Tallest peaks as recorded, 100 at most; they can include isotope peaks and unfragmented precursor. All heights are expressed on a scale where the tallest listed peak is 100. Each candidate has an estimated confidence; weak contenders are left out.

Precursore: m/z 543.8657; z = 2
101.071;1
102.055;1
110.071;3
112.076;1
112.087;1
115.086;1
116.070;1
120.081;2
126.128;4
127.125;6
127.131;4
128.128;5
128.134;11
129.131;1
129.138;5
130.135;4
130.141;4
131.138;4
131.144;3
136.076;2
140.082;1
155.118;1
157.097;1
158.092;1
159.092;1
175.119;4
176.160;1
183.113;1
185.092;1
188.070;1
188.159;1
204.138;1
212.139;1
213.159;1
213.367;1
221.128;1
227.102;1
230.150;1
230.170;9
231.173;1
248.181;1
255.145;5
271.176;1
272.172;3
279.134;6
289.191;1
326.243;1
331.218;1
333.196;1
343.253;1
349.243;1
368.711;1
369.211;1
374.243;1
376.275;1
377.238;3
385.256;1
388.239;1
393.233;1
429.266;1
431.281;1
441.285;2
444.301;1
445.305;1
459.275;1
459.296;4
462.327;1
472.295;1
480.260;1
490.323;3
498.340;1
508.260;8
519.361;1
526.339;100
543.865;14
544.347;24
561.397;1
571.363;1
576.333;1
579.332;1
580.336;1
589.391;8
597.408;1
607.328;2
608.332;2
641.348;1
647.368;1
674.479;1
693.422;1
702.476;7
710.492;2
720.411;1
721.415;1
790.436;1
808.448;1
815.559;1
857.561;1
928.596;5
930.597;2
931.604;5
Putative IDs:
1. [TMT6plex]-FIVIIPR, probability 99%
Molecular formula: C51[13C]4H92N11[15N]O10
Precursor mass error: +0.4 ppm
Explained intensity: 38%
Bond coverage: 6 of 6
Protein: Nonsense-mediated mRNA decay factor SMG5 (SMG5, Q9UPR3)
Protein's organism: Homo sapiens
Order not fixed by the main ion series: none
Fragment matches: 112.087 imm R-NH3, 120.081 imm F, 126.128 reporter, 127.125 reporter, 127.131 reporter, 128.128 reporter, 128.134 reporter, 129.131 reporter, 129.138 reporter, 130.135 reporter, 130.141 reporter, 131.138 reporter, 131.144 reporter, 158.092 y1-NH3, 175.119 y1, 230.170 intact tag, 231.173 intact tag 13C, 255.145 y2-NH3, 272.172 y2, 326.243 internal IVI, 349.243 a1, 377.238 b1, 385.256 y3, 462.327 a2, 490.323 b2, 498.340 y4, 543.865 precursor++, 561.397 a3, 589.391 b3, 597.408 y5, 674.479 a4, 702.476 b4, 710.492 y6, 815.559 b5

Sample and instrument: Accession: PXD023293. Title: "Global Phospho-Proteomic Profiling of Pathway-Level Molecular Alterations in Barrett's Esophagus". The sample originates from Homo sapiens. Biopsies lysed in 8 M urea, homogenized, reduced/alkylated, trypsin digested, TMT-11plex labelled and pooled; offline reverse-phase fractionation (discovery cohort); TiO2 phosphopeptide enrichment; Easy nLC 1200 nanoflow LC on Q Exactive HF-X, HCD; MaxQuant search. Sample details: material: esophageal biopsy; multiplexed: Barrett's esophagus, paired adjacent normal and non-Barrett's control biopsies. Protease for the digest: trypsin. The measurements were made on Q Exactive HF-X. Processing: isotope clusters collapsed and converted to charge 1; other peaks left as measured.